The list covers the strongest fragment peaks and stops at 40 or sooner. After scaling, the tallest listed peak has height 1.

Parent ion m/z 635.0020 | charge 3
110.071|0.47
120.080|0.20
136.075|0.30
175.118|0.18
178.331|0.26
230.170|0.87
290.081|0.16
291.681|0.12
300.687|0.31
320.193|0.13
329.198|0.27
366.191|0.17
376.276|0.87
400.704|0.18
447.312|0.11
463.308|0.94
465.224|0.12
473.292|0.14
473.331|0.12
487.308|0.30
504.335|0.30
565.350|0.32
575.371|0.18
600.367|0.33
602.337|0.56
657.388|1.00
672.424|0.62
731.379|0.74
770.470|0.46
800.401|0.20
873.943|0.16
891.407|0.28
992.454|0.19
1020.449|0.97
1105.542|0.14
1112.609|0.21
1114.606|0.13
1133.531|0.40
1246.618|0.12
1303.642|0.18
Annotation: 376.276 is y1 +K(tmt), 463.308 is y2 +S, 600.367 is y3 +H, 300.687 is y3(2+), 657.388 is y4 +G, 329.198 is y4(2+), 770.470 is y5 +L, 487.308 is b2 +(tmt)-K(lac)G, 602.337 is b3 +D, 731.379 is b4 +E, 366.191 is b4(2+), 891.407 is b5 +C(cam), 1020.449 is b6 +E, 1133.531 is b7 +L, 1246.618 is b8 +L, 1303.642 is b9 +G, 291.681 is y3-18(2+), 320.193 is y4-18(2+), 992.454 is a6, 1105.542 is a7, 290.081 is internal EC(cam), 110.071 is H immonium, 230.170 is whole tag
Top hit: (tmt)-K(lac)GDEC(cam)ELLGHSK(tmt) 75%; else something unlisted 25%

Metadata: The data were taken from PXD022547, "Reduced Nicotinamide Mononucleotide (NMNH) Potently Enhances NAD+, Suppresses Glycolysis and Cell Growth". The biological source of the sample is Homo sapiens. Recorded for this sample: material: cultured cells. Proteolysis: trypsin. Precursors were fragmented using HCD; instrument: Orbitrap Fusion Lumos.